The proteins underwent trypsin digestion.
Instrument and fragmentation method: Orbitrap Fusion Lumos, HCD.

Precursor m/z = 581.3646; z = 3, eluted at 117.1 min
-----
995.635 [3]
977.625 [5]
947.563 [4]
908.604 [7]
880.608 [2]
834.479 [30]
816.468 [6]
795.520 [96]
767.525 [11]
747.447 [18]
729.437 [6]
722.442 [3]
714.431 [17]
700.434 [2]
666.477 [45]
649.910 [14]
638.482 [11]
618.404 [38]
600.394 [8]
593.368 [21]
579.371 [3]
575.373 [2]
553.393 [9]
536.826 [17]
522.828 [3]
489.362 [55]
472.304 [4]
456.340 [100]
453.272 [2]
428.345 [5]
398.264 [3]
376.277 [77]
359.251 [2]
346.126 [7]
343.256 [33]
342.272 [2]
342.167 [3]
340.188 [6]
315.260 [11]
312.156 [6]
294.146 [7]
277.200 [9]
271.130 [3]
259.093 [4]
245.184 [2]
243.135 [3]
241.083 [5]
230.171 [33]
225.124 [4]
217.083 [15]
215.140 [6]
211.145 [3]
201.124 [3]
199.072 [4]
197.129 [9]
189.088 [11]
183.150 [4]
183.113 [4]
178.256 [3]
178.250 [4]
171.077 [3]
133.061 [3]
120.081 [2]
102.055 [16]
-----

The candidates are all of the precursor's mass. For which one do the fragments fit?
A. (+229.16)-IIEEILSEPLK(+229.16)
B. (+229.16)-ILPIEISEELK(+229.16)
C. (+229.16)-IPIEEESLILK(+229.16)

Candidate B: (+229.16)-ILPIEISEELK(+229.16). Match counts for b and y ions: 6 for A, 14 for B and 5 for C.

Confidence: 0.99
What each peak is: {"456.340": "b2", "795.520": "b5", "376.277": "y1", "489.362": "y2", "666.477": "b4", "618.404": "y3", "343.256": "b1", "230.171": "whole tag", "834.479": "y5", "747.447": "y4", "102.055": "imm E", "217.083": "SE internal", "189.088": "SE-CO internal", "767.525": "a5", "638.482": "a4", "315.260": "a1", "553.393": "b3", "600.394": "y3-H2O", "908.604": "b6", "346.126": "SEE internal", "340.188": "PIE internal", "729.437": "y4-H2O", "816.468": "y5-H2O", "215.140": "IE-CO internal", "428.345": "a2", "241.083": "EE-H2O internal", "977.625": "b7-H2O", "225.124": "IE-H2O internal", "183.113": "IS-H2O internal", "183.150": "LP-CO internal", "947.563": "y6", "199.072": "SE-H2O internal", "259.093": "EE internal", "211.145": "LP internal", "201.124": "IS internal", "995.635": "b7", "243.135": "IE internal", "245.184": "y2++", "880.608": "a6", "453.272": "LPIE internal", "359.251": "y1-NH3"}